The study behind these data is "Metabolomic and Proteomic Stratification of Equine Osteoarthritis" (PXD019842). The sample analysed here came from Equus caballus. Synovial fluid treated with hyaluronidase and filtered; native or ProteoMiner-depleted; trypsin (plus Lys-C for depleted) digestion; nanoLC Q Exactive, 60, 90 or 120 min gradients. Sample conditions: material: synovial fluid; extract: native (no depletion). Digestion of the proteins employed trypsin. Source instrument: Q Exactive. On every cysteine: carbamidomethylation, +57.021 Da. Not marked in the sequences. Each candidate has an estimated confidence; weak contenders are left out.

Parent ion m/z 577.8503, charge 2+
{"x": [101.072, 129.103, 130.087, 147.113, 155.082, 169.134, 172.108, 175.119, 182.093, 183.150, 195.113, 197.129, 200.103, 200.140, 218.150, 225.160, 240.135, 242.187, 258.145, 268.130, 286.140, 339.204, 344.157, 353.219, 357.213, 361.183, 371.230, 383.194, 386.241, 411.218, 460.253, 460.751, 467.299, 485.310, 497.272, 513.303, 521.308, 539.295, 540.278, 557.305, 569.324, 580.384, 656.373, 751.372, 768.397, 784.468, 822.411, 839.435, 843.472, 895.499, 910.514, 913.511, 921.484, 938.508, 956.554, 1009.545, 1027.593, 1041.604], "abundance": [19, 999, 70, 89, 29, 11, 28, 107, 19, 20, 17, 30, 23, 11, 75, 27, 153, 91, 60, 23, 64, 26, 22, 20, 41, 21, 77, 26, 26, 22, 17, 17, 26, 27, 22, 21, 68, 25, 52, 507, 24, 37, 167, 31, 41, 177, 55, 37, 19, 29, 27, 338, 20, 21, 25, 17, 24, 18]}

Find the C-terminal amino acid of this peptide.
Residue: arginine (R).

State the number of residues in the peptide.
The peptide has 10 residues.

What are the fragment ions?
- 175.12: y1 +R
- 361.18: y3 +GE
- 460.25: y4 +V
- 557.31: y5 +P
- 656.37: y6 +V
- 784.47: y7 +K
- 913.51: y8 +E
- 1041.60: y9 +K
- 521.31: y9^2
- 242.19: b2 +LK
- 371.23: b3 +E
- 344.16: y3-NH3
- 539.30: y5-H2O
- 540.28: y5-NH3
- 895.50: y8-H2O
- 225.16: b2-NH3
- 353.22: b3-H2O
- 580.38: b5-H2O
- 169.13: int. VP-CO
- 197.13: int. VP
- 240.14: int. KE-H2O
- 258.15: int. KE
- 268.13: int. VGE-H2O
- 286.14: int. VGE
- 339.20: int. EKV-H2O
- 357.21: int. EKV
- 383.19: int. PVGE
- 386.24: int. KEK
- 485.31: int. KEKV

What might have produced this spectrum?
LKEKVPVGER
Match probability: 99%
Probable co-eluting peptide: QAISRPDAVAK, charge 2, m/z 578.33; its peaks: y1 147.11, b2 200.10, y2 218.15, b7 768.40, b8 839.44, y8 843.47, b9 938.51, y9 956.55, b10 1009.55, y10 1027.59